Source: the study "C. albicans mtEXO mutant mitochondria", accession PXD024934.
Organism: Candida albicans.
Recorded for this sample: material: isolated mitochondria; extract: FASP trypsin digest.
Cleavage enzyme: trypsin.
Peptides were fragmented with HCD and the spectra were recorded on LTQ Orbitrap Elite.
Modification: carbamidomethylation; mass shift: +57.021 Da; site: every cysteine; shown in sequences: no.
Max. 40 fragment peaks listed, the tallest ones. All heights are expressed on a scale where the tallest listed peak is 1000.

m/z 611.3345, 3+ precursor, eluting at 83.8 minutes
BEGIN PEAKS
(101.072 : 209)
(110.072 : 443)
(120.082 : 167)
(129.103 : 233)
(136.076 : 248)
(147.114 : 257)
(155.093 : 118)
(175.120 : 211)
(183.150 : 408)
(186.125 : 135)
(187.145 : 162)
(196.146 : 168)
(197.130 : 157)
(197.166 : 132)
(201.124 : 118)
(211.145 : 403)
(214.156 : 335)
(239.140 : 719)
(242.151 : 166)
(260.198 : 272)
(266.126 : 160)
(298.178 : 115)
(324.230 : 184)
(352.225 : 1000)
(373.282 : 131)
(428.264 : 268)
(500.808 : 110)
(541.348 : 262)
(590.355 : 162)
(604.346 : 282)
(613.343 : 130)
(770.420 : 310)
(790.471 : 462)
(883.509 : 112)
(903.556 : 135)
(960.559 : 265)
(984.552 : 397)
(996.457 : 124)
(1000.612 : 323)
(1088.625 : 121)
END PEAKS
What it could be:
#1 STQQSSNVPISILQTTK [90%]
Modifications: none
Chemical formula: C77H134N22O29
Precursor mass error: +7.1 ppm
Explained intensity: 37%
Bond coverage: 7 of 16
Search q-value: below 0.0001
Protein's organism: Candida albicans
Labelled peaks:
352.225	y6²⁺
239.140	y4²⁺
790.471	y7
1000.612	y9
147.114	y1
129.103	y1-H2O
101.072	immonium Q
590.355	y5
903.556	y8
298.178	internal PIS
500.808	y9²⁺